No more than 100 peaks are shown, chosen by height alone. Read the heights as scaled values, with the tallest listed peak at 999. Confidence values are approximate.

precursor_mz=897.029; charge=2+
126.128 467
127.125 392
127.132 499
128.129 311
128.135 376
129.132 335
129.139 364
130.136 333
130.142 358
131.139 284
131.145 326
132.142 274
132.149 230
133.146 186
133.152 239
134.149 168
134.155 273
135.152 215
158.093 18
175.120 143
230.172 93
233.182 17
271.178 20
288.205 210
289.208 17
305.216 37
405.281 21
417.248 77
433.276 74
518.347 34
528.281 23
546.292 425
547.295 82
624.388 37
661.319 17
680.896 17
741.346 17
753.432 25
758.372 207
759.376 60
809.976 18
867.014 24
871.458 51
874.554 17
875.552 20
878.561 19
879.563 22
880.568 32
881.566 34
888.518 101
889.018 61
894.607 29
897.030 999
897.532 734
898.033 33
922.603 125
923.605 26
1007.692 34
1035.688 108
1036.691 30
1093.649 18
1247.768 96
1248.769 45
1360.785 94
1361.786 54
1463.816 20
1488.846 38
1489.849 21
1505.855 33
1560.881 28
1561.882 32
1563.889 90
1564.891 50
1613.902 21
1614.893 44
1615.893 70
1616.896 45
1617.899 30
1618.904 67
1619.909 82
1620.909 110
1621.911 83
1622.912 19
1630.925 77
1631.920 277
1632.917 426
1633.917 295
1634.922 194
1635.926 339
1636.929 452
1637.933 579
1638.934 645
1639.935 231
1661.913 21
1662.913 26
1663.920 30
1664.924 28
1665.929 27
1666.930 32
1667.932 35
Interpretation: (+304.21)-QGK(+304.21)IPDEELR (99%)
PTMs: a TMTpro tag on the N-terminus and a TMTpro tag on K3
Matched intensity: 67%
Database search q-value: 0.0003
Order not fixed by the main ion series: G2-K3
Peak assignments: {"175.12": "y_1", "288.21": "y_2", "417.25": "y_3", "546.29": "y_4", "661.32": "y_5", "758.37": "y_6", "871.46": "y_7", "1360.79": "y_9", "680.90": "y_9++", "433.28": "b_1", "922.60": "b_3", "1035.69": "b_4", "1247.77": "b_6", "624.39": "b_6++", "1505.86": "b_8", "753.43": "b_8++", "809.98": "b_9++", "158.09": "y_1-NH3", "271.18": "y_2-NH3", "528.28": "y_4-H2O", "741.35": "y_6-NH3", "405.28": "a_1", "894.61": "a_3", "1007.69": "a_4", "888.52": "parent-NH3++", "897.03": "parent++", "305.22": "tag ion", "126.13": "reporter", "127.13": "reporter", "127.13": "reporter", "128.13": "reporter", "128.14": "reporter", "129.13": "reporter", "129.14": "reporter", "130.14": "reporter", "130.14": "reporter", "131.14": "reporter", "131.15": "reporter", "132.14": "reporter", "132.15": "reporter", "133.15": "reporter", "133.15": "reporter", "134.15": "reporter", "134.16": "reporter", "135.15": "reporter", "289.21": "y_2 isotope", "547.30": "y_4 isotope", "759.38": "y_6 isotope", "889.02": "parent-NH3++ isotope", "897.53": "parent++ isotope", "898.03": "parent++ 2nd isotope", "923.61": "b_3 isotope", "1036.69": "b_4 isotope", "1248.77": "b_6 isotope", "1361.79": "y_9 isotope"}

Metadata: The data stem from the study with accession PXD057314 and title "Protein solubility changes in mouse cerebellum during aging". organism=Mus musculus. Sample details: run type: fraction series; material: cerebellum; fraction: 64. Proteins were digested with trypsin. Mass spectrometer: Orbitrap Exploris 480. Fragmentation method: HCD.